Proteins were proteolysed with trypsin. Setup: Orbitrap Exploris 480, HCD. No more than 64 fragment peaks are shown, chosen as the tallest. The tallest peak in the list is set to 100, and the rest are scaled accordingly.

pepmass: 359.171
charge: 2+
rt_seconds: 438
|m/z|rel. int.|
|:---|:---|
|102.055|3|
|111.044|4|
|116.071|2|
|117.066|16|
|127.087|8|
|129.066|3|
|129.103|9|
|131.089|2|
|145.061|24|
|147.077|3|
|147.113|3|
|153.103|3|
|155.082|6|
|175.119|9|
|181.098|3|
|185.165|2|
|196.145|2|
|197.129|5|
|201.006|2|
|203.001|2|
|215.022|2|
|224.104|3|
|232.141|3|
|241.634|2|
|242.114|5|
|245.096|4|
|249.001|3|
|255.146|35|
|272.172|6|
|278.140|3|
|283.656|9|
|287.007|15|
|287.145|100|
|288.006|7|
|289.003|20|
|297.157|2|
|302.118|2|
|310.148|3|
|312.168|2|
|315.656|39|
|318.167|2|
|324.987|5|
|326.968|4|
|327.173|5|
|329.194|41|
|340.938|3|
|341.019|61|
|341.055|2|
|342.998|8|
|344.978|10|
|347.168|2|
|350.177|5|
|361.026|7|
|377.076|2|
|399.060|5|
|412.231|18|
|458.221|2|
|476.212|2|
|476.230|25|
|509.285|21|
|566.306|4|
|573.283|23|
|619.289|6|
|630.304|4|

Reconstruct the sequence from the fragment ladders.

Precursor m/z 359.171, charge 2+, neutral mass 716.327 Da.

The y ions, taken from the C-terminus, build up from water plus a proton (19.018):
y1 175.119: +156.101 = R
y2 272.172: +97.053 = P
y3 329.194: +57.022 = G
y4 476.230: +147.036 = M(+15.99)
y5 573.283: +97.053 = P
y6 630.304: +57.021 = G
The last y ion falls 87.03 short of MH+, which corresponds to S

b ladder from the N-terminus, baseline proton = 1.007:
b2 145.061: +144.054 = a gap that could be G + S
b3 242.114: +97.053 = P

SGPM[+15.9949]GPR is the matched peptide, and its calculated mass is 716.328 Da.

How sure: near certain, 99%
Labelled peaks: a2+ = 117.066; int(GP-CO) = 127.087; b2+ = 145.061; int(GP) = 155.082; y1+ = 175.119; b3-H2O+ = 224.104; b3+ = 242.114; int(PM[+15.9949]) = 245.096; y2-NH3+ = 255.146; y2+ = 272.172; y6-CH4SO++ = 283.656; y5++ = 287.145; int(GPM[+15.9949]) = 302.118; y3-NH3+ = 312.168; y6++ = 315.656; p-CH4SO++ = 327.173; y3+ = 329.194; y4-CH4SO+ = 412.231; y4-H2O+ = 458.221; y4+ = 476.230; y5-CH4SO+ = 509.285; y6-CH4SO+ = 566.306; y5+ = 573.283; y6+ = 630.304